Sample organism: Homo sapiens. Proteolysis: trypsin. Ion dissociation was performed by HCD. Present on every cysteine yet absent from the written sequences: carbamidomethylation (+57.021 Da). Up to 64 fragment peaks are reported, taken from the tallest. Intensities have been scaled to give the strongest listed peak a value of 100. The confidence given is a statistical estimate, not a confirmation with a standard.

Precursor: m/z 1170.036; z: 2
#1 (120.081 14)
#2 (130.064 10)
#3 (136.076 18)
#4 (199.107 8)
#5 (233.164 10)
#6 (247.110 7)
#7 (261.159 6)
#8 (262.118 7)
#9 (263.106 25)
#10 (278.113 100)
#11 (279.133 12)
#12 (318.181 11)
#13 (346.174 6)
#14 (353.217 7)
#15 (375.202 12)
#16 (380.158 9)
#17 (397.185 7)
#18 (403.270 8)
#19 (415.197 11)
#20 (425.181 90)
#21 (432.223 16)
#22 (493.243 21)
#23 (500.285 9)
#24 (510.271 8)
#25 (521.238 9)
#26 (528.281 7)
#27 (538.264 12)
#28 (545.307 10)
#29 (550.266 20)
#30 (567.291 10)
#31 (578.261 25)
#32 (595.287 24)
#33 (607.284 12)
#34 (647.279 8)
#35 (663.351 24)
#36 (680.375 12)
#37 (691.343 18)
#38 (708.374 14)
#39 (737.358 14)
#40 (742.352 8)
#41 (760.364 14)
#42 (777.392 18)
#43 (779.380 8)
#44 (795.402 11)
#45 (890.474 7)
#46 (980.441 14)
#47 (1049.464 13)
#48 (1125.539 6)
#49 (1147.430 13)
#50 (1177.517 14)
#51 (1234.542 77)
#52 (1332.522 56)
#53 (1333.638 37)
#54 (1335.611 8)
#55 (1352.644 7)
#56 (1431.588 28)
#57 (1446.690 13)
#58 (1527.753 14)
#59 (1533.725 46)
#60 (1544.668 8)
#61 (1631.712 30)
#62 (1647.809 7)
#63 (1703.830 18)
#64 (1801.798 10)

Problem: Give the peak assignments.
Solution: 737.358 [y7], 980.441 [y9 +NE], 1147.430 [y10 +S(ph)], 1332.522 [y12 +GQ], 1431.588 [y13 +V], 1544.668 [y14 +I], 1631.712 [y15 +S], 1801.798 [y17 +GI], 278.113 [b2 +YN], 425.181 [b3 +F], 538.264 [b4 +L], 595.287 [b5 +G], 708.374 [b6 +I], 795.402 [b7 +S], 1049.464 [y10-H3PO4], 1177.517 [y11-H3PO4], 1234.542 [y12-H3PO4], 1446.690 [y14-H3PO4], 1533.725 [y15-H3PO4], 1703.830 [y17-H3PO4], 521.238 [b4-NH3], 578.261 [b5-NH3], 691.343 [b6-NH3], 777.392 [b7-H2O], 890.474 [b8-H2O], 397.185 [a3], 510.271 [a4], 567.291 [a5], 680.375 [a6], 233.164 [internal FL-CO], 261.159 [internal FL], 262.118 [internal NF], 318.181 [internal FLG], 375.202 [internal NFL], 432.223 [internal NFLG], 120.081 [imm. F], 136.076 [imm. Y]

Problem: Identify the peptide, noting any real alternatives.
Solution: {"YNFLGISIVGQS(ph)NERGDGGIY": "99%"}

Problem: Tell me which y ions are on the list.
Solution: y7, y9, y10, y12, y13, y14, y15 and y17.